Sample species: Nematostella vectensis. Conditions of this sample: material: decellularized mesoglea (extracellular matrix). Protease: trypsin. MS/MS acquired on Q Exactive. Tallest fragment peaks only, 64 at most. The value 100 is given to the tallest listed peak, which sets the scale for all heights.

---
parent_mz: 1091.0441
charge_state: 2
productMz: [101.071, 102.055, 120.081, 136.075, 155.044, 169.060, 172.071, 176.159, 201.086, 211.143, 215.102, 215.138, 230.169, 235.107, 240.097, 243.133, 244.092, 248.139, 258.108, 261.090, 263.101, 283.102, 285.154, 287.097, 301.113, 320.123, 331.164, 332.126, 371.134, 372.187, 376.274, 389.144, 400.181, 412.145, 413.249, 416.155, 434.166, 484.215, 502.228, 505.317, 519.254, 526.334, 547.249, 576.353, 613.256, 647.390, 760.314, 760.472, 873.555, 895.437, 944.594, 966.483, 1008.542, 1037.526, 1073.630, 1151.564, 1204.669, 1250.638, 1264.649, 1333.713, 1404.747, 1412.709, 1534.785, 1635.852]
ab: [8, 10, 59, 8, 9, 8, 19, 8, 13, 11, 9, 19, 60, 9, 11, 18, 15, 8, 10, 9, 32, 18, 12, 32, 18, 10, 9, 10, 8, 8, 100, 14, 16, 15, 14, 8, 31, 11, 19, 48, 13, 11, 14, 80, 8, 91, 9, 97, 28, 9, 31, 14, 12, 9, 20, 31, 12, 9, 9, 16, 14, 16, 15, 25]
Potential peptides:
1. FDGNITEAEMEAILAAEK[TMT6plex]: 90%
Formula: C92[13C]4H154N21[15N]O33S
Calculated monoisotopic mass: 2180.0874 Da
Precursor mass error: -6.3 ppm
Backbone bonds with an ion: 15 of 17
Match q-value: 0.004
Protein match: Integrin alpha-2 domain-containing protein (NEMVEDRAFT_v1g238305, A7RHH6)
Residues: 1257-1274
Protein's organism: Nematostella vectensis
Order not shown by the fragments: F1-D2, T6-E7
Peak identities:
y1	376.274
y5	760.472
y4	647.390
y3	576.353
cleaved tag	230.169
immonium F	120.081
y2	505.317
b2	263.101
internal DGN	287.097
y7	944.594
b4	434.166
y6	873.555
y8	1073.630
internal GN	172.071
internal IT	215.138
internal DGNI	400.181
y10	1333.713
y11	1404.747
b5	547.249
a5	519.254
internal EA	201.086
y9	1204.669
internal GNI	285.154
b3	320.123
immonium E	102.055
internal AEM	332.126
a2	235.107
b7-NH3	760.314
internal EM	261.090
b4-H2O	416.155